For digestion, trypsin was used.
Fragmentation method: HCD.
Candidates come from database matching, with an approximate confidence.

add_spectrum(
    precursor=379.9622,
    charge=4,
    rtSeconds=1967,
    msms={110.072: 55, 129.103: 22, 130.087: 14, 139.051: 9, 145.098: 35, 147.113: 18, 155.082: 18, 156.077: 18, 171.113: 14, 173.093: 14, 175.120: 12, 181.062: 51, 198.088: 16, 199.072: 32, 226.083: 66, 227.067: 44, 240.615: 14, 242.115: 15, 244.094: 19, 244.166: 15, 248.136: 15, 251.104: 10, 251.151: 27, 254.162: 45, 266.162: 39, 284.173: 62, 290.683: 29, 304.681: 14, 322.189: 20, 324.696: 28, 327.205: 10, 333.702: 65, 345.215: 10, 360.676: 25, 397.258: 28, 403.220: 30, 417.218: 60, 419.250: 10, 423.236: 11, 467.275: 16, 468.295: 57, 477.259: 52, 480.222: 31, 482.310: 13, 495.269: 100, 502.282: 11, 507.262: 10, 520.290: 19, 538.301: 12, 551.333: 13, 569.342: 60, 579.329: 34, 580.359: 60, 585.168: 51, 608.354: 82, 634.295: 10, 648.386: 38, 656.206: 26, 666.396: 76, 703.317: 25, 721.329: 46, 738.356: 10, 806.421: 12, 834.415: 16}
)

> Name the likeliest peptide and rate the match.
1) QDPRPGSLPTALHK, probability 99%

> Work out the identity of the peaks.
- internal PRPGS, 495.269
- internal PRPGSL, 608.354
- y6, 666.396
- b2-H2O, 226.083
- y6(2+), 333.702
- y2, 284.173
- y5, 569.342
- b8-H2O(2+), 417.218
- y4, 468.295
- Imm-H, 110.072
- b7-NH3, 721.329
- internal PR, 254.162
- b2-NH3, 227.067
- y2-H2O, 266.162
- y6-H2O, 648.386
- internal TA-CO, 145.098
- b4-NH3, 480.222
- y6-H2O(2+), 324.696
- y3, 397.258
- internal LH, 251.151
- b7-H2O(2+), 360.676
- y1-H2O, 129.103
- internal ALH, 322.189
- b2, 244.094
- internal PTALH, 520.290
- internal PG, 155.082
- y1, 147.113
- b8-NH3, 834.415
- internal PGS, 242.115
- internal TA, 173.093
- y1-NH3, 130.087
- b4-NH3(2+), 240.615
- y5-H2O, 551.333
- y10-NH3(2+), 502.282
- internal TALH, 423.236
- b7, 738.356
- b6-NH3, 634.295

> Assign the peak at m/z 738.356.
Peak m/z 738.356 -> b7: the first 7 residues (QDPRPGS), charge 1+.